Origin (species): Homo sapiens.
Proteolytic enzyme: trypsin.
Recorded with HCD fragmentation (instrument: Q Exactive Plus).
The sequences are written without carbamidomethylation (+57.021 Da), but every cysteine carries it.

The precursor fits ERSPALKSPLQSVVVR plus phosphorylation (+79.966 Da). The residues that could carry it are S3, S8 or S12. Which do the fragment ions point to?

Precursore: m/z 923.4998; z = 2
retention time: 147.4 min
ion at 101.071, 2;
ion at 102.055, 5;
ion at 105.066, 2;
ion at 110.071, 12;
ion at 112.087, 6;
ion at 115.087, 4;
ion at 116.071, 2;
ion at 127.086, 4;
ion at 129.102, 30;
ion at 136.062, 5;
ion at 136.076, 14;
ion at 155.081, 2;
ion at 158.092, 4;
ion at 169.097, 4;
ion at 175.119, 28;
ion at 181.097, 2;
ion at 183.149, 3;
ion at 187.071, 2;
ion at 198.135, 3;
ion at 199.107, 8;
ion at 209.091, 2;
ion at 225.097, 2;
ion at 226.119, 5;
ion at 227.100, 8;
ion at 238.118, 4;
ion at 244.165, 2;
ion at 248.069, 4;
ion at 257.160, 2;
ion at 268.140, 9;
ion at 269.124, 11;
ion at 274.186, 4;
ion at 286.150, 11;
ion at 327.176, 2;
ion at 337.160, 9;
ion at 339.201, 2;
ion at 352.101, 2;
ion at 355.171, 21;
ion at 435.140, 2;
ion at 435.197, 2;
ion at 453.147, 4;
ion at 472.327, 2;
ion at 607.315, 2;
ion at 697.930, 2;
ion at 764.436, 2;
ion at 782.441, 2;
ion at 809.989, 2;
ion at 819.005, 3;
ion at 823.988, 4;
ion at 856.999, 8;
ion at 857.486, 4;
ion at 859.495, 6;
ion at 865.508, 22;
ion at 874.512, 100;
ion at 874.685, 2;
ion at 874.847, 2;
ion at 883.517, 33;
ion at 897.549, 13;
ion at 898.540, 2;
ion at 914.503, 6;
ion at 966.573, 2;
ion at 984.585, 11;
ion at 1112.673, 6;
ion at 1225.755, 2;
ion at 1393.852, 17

The site turns out to be S3: ERS(ph)PALKSPLQSVVVR. Looking at y9+ at 984.585, y10+ at 1112.673 and y13+ at 1393.852, the match is with S3, not with S8. Ion(s) y8+ at 897.549, y9+ at 984.585 and y13+ at 1393.852: match for S3, no match for S12.

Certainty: almost certain
Fragment ions: precursor-H3PO4++ at 874.512, y1+ at 175.119, b3-H3PO4+ at 355.171, y13+ at 1393.852, y8+ at 897.549, y9+ at 984.585, b2+ at 286.150, b2-NH3+ at 269.124, b2-H2O+ at 268.140, precursor-H2O++ at 914.503, y10+ at 1112.673, imm(R-NH3) at 112.087, a1+ at 102.055, y1-NH3+ at 158.092, y2+ at 274.186, b3+ at 453.147, int. PA at 169.097, y15-H3PO4++ at 809.989, y2-NH3+ at 257.160, y4+ at 472.327, y9-H2O+ at 966.573, int. PLQ at 339.201, b3-H2O+ at 435.140, b7-H3PO4+ at 764.436, imm(Q) at 101.071, y11+ at 1225.755